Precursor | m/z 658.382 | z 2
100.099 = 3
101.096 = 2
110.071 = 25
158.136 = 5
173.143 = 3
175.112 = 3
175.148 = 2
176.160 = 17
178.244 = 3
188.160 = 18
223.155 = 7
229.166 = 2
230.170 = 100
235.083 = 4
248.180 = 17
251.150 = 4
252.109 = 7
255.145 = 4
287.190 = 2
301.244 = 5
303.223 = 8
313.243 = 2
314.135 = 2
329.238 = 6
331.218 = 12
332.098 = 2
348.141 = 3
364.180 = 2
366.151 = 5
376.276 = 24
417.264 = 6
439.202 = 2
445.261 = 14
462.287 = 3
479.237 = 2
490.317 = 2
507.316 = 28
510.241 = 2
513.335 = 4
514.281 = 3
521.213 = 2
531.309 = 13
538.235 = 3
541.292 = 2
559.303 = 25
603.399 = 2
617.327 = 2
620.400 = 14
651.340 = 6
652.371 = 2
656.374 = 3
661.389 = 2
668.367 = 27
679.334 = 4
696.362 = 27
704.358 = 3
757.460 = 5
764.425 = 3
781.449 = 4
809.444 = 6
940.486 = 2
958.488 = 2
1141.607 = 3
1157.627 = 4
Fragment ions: [(230.170, "tag ion"), (507.316, "y2"), (668.367, "a4"), (696.362, "b4"), (110.071, "imm. H"), (559.303, "b3"), (376.276, "y1"), (445.261, "b2"), (620.400, "y3"), (531.309, "a3"), (331.218, "b1"), (303.223, "a1"), (223.155, "int HI-CO"), (252.109, "int NH"), (417.264, "a2"), (809.444, "b5"), (366.151, "int NNH"), (757.460, "y4"), (251.150, "int HI"), (781.449, "a5"), (679.334, "b4-NH3"), (541.292, "b3-H2O"), (940.486, "b6"), (479.237, "int NNHI")]
First choice: (tmt)-TNNHIMK(tmt)
Probability correct: 0.99
PTMs: a TMT 6/10/11-plex tag on the N-terminus and a TMT 6/10/11-plex tag on K7; Formula: C51[13C]8H100N14[15N]2O15S; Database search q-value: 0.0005; Protein match: Heparin cofactor 2 (SERPIND1, P05546); Protein's organism: Homo sapiens; Stretches of unproven order: none

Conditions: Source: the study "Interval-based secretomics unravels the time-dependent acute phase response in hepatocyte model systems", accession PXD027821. The sample under study is from Homo sapiens. Sample details: material: secretome (cell culture supernatant). Digestion was done with trypsin. Measured on Q Exactive.